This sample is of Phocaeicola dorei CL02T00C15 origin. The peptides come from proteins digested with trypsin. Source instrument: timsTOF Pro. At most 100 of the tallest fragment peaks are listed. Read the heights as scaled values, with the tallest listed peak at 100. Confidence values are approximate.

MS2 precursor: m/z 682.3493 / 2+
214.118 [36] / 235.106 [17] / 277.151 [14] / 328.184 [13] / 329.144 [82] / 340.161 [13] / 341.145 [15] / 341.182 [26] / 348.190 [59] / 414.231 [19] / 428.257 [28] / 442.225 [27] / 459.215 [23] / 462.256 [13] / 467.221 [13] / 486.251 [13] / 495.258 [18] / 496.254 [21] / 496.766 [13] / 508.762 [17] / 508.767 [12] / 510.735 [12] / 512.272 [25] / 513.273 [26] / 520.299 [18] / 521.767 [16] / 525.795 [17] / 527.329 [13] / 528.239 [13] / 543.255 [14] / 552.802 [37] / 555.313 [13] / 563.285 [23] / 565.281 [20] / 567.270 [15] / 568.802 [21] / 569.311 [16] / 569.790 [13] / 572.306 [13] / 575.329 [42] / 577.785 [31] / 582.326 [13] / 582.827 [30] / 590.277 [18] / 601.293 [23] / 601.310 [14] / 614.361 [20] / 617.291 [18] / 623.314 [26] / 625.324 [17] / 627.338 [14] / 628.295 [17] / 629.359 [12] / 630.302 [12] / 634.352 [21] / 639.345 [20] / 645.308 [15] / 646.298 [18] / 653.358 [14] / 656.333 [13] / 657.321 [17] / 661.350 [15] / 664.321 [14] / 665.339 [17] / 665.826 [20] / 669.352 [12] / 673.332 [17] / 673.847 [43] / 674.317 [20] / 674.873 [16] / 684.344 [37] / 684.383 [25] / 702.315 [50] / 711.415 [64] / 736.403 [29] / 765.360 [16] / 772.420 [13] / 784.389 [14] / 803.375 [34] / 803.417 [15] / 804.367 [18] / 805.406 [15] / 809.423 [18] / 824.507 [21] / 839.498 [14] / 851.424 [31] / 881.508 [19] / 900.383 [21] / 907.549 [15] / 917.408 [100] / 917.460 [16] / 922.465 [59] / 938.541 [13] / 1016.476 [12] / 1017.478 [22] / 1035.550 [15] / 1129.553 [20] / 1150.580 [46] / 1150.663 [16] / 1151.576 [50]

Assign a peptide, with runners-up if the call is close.
  NVDIADLQQYGK (almost certain, 99%)

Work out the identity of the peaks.
495.258 y4, 623.314 y5 +Q, 736.403 y6 +L, 851.424 y7 +D, 922.465 y8 +A, 1035.550 y9 +I, 1150.580 y10 +D, 625.324 y11^2 +V, 214.118 b2 +NV, 329.144 b3 +D, 442.225 b4 +I, 513.273 b5 +A, 628.295 b6 +D, 567.270 y10-NH3^2, 673.332 parent-H2O^2, 1151.576 y10 M+1

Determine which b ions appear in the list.
b2, b3, b4, b5 and b6.

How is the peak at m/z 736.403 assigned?
mz=736.403; ion=y6; description=the last 6 residues (LQQYGK), charge 1+

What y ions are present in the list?
y4, y5, y6, y7, y8, y9, y10 and y11.

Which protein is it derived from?
Clostripain (GKD17_08295, A0A413GTV7), residues 308 to 319; it is shared, with other genes numbering 5.